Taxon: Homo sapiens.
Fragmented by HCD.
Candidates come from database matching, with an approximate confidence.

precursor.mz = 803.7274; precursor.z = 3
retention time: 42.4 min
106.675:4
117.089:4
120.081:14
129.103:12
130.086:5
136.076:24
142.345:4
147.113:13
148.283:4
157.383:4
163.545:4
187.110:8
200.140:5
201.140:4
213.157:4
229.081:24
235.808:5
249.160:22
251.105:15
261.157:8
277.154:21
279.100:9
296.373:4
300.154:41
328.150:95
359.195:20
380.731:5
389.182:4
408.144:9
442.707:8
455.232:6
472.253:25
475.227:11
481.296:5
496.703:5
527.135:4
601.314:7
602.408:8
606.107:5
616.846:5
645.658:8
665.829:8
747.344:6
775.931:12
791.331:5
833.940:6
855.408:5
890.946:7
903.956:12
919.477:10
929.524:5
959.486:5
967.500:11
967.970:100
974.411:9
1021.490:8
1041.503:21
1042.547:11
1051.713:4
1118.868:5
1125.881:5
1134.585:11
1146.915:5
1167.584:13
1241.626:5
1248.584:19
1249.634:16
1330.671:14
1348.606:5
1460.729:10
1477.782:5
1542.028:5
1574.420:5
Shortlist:
1. [+42.0106]-STPFPGKTAIDMTPTESPTFNK	0.90
Modified residues: acetylation on the N-terminus
Chemical formula: C107H165N25O36S
Monoisotopic mass: 2408.1570 Da
Precursor neutral mass: 2408.160 Da
Stretches of unproven order: S1-P3, P5-G6, K7-I10, D11-F20
What each peak is:
y1: 147.11
y2: 261.16
y16 2+: 890.95
y18 2+: 967.97
y19 2+: 1041.50
b3: 328.15
b4: 475.23
b10: 1042.55
y1-H2O: 129.10
y1-NH3: 130.09
a3: 300.15
imm(F): 120.08